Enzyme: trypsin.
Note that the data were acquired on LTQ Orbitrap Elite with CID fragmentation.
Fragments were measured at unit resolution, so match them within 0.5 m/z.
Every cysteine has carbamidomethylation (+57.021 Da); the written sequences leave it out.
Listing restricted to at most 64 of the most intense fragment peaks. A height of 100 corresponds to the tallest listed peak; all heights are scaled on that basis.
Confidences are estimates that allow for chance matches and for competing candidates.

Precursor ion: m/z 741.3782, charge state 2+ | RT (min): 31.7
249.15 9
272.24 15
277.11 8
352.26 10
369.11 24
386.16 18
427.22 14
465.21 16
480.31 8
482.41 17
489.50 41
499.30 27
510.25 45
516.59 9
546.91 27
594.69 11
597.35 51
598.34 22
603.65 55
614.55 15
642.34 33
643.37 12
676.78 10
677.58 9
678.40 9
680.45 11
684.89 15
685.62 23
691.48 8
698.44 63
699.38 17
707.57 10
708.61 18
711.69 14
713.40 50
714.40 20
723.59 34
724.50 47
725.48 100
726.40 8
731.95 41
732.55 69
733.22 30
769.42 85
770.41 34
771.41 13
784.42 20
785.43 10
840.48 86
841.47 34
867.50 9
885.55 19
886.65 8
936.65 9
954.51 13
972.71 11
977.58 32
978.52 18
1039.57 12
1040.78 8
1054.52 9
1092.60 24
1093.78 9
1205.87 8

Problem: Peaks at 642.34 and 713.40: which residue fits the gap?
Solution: For a gap of 71.06, the match is alanine (A), with residue mass 71.04.

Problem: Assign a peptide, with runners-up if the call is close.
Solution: IYLDHAATSPTHR, 0.99

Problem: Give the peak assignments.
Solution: y_4 510.25, y_5 597.35, y_6 698.44, y_7 769.42, y_8 840.48, y_9 977.58, y_9²⁺ 489.50, y_10 1092.60, y_10²⁺ 546.91, y_11²⁺ 603.65, y_12²⁺ 684.89, b_2 277.11, b_5 642.34, b_6 713.40, b_7 784.42, b_8 885.55, y_9-H2O²⁺ 480.31, b_8-H2O 867.50, b_9-H2O 954.51, a_2 249.15, parent-H2O²⁺ 732.55, parent-NH3²⁺ 733.22, y_5 iso1 598.34, b_5 iso1 643.37, y_6 iso1 699.38, b_6 iso1 714.40, y_7 iso1 770.41, b_7 iso1 785.43, y_8 iso1 841.47, b_8 iso1 886.65, y_9 iso1 978.52, y_10 iso1 1093.78

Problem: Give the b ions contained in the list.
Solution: b2, b5, b6, b7 and b8.

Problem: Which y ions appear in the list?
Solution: y4, y5, y6, y7, y8, y9, y10, y11 and y12.